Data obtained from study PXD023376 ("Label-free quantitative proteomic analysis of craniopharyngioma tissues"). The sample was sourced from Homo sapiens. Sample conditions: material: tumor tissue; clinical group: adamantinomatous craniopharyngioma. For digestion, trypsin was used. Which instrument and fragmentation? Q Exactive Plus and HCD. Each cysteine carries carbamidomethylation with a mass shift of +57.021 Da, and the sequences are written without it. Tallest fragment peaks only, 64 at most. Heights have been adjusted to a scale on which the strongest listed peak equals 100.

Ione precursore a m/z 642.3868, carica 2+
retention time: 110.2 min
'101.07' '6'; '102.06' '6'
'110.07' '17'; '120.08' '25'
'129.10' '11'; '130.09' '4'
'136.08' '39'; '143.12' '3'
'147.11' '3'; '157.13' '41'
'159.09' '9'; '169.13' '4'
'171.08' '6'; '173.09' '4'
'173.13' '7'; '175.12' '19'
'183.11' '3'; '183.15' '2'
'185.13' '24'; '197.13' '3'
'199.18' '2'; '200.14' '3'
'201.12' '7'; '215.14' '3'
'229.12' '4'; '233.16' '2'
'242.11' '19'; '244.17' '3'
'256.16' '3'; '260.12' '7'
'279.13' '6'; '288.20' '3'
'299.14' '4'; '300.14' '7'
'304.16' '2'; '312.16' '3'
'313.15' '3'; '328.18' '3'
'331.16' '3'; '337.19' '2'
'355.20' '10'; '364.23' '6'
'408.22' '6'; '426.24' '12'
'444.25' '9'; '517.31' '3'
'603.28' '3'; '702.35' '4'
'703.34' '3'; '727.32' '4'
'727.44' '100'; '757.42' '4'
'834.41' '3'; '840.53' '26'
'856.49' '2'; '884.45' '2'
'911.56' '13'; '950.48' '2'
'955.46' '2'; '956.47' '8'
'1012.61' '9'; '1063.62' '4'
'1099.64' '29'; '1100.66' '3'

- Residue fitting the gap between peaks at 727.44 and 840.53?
  For a gap of 113.09, the match is leucine or isoleucine (L/I), with residue mass 113.08.

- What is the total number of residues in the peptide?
  12 residues.

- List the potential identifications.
  1. AISTALPLTQLR (99%)

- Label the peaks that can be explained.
  101.07 (Imm-Q); 157.13 (a2); 173.09 (internal TA); 173.13 (internal IS-CO); 175.12 (y1); 183.11 (internal IS-H2O); 185.13 (b2); 197.13 (internal LT-H2O); 201.12 (internal IS); 215.14 (internal LT); 242.11 (internal STA-H2O); 244.17 (a3); 260.12 (internal STA); 288.20 (y2); 355.20 (b4-H2O); 364.23 (y6(2+)); 426.24 (b5-H2O); 444.25 (b5); 517.31 (y4); 727.44 (y6); 840.53 (y7); 911.56 (y8); 1012.61 (y9); 1099.64 (y10)

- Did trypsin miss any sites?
  No missed sites.

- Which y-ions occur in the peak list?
  y1, y2, y4, y6, y7, y8, y9 and y10.